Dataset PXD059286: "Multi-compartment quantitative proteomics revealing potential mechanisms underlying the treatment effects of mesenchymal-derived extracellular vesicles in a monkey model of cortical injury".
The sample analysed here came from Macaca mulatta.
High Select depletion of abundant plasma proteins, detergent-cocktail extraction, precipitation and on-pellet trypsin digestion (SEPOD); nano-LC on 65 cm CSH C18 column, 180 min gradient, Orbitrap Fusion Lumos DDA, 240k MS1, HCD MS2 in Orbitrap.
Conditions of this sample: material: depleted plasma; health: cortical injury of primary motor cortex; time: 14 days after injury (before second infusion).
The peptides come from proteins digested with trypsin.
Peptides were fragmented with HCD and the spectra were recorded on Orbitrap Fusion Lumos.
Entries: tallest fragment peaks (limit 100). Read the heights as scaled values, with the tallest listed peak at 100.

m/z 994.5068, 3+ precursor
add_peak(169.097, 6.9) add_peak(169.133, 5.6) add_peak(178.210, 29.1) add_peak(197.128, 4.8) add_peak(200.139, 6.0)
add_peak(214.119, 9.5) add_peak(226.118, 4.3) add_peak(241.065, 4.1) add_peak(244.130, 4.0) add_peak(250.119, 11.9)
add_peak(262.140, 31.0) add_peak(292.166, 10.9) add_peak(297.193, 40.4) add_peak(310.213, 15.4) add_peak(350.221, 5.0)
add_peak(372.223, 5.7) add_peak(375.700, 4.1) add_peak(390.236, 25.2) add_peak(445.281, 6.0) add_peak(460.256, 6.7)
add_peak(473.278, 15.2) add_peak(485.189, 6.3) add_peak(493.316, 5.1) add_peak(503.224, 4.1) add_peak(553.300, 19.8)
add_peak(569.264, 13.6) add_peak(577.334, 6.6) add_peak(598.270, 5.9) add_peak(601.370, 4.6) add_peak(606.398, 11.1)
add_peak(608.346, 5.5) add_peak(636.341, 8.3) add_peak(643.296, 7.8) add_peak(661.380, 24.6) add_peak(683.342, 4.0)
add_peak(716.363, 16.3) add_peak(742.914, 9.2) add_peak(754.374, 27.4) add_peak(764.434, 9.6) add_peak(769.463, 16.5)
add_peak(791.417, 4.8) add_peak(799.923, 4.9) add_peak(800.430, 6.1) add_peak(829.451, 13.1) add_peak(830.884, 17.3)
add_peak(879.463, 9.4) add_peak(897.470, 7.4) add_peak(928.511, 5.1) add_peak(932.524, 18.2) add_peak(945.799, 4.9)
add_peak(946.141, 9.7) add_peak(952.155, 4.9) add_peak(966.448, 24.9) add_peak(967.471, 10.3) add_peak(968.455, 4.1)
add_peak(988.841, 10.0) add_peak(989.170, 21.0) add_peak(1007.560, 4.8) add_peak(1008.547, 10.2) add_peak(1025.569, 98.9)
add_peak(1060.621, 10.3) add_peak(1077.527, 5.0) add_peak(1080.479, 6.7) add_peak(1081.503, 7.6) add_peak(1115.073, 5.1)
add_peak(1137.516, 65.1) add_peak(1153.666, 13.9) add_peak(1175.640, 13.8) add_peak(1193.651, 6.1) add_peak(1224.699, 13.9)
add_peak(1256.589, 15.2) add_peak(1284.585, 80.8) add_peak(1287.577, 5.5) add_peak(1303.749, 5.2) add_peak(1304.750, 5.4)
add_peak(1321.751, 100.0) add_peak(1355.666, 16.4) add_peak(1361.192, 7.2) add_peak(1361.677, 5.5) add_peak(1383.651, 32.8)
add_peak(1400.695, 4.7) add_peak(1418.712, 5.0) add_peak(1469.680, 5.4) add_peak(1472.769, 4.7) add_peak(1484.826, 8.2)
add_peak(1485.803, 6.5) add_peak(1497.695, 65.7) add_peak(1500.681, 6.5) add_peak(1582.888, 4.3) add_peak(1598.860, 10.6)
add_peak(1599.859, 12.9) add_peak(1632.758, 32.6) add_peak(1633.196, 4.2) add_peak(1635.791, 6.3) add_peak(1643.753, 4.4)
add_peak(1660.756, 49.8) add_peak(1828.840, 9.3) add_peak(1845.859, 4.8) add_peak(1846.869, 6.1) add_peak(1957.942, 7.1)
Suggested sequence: C[Pyro-carbamidomethyl]PFPLRPDNGFVNYPAKPVLYYKDK
Confidence in the match: moderate, 75%
Runners-up: something unlisted (very weak, 25%)
Precursor neutral mass: 2980.499 Da
Peak labels:
y2	262.140
y3	390.236
y4	553.300
y5	716.363
y6	829.451
y7	928.511
y8	1025.569
y9	1153.666
y9++	577.334
y10	1224.699
y11	1321.751
y11++	661.380
y12	1484.826
y12++	742.914
y13	1598.860
y13++	799.923
y17++	1008.547
b2	241.065
b4	485.189
b5	598.270
b6	754.374
b8	966.448
b10	1137.516
b10++	569.264
b11	1284.585
b12	1383.651
b13	1497.695
b14	1660.756
b14++	830.884
b16	1828.840
y2-H2O	244.130
y3-H2O	372.223
y8-H2O	1007.560
y11-H2O	1303.749
y13-NH3++	791.417
b14-NH3	1643.753
a11	1256.589
a12	1355.666
a14	1632.758
precursor-NH3+++	988.841
internal PA	169.097
internal PV-CO	169.133
internal PV	197.128
internal AK	200.139
internal VN	214.119
internal YK	292.166
internal PAK	297.193
internal PVL	310.213
internal YPAK	460.256
internal PVLY	473.278
internal PAKPV	493.316
internal PAKPVL	606.398
internal PVLYY	636.341
internal PVLYYK	764.434
y13++ isotope	800.430
precursor-NH3+++ isotope	989.170
y11-H2O isotope	1304.750
y13 isotope	1599.859